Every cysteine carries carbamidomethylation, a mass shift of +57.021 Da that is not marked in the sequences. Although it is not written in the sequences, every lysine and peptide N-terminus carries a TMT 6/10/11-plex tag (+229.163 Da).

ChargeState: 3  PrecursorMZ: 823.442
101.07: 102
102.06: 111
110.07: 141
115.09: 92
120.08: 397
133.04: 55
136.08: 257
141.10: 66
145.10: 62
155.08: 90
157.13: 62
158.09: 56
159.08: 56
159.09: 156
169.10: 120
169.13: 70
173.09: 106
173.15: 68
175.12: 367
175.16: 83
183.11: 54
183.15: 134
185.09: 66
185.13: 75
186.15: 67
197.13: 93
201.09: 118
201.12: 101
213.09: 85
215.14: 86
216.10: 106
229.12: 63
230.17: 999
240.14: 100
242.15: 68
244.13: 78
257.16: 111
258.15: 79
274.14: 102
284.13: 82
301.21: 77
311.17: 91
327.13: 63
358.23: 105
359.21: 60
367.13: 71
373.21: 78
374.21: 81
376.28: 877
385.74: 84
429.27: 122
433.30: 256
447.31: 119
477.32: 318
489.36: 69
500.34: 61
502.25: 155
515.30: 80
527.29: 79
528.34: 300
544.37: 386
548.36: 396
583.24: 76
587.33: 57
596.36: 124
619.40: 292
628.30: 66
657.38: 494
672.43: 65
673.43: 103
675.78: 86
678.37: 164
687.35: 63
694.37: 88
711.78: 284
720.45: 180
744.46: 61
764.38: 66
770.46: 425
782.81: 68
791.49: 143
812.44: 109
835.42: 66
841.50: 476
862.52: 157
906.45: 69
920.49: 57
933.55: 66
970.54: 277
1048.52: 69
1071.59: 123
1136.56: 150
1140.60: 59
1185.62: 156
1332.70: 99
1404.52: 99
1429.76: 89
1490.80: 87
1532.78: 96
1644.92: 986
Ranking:
  DGLYLETDPVNPLSEYGK | 90%
Modifications: only the fixed ones | Calculated mass: 2467.2888 Da | Matched intensity: 21% | Backbone bonds with an ion: 8 of 17 | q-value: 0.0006 | Protein: dTDP-4-dehydrorhamnose reductase (rfbD, Q0K7N7) | Location: 116-133 | Protein's organism: Cupriavidus necator | Neutral mass: 2467.304 Da | Order taken from the database: D1-L3, L5-E6, T7-D8, P9-L13, S14-E15
Marked peaks:
102.06: Imm-E
136.08: Imm-Y
230.17: cleaved tag
376.28: y1+
433.30: y2+
515.30: b3+
596.36: y3+
678.37: b4+
812.44: y5+
920.49: b6+
1136.56: b8+
1429.76: y11-H2O+

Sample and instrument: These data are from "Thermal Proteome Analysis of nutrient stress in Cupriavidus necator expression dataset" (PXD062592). The material is from Cupriavidus necator H16. The sample: strain: H16; material: cells. Digest: trypsin. The mass spectrometer used for acquisition was Q Exactive. These are deconvoluted peaks, so an ion of higher charge, the precursor included, can appear at its 1+ m/z.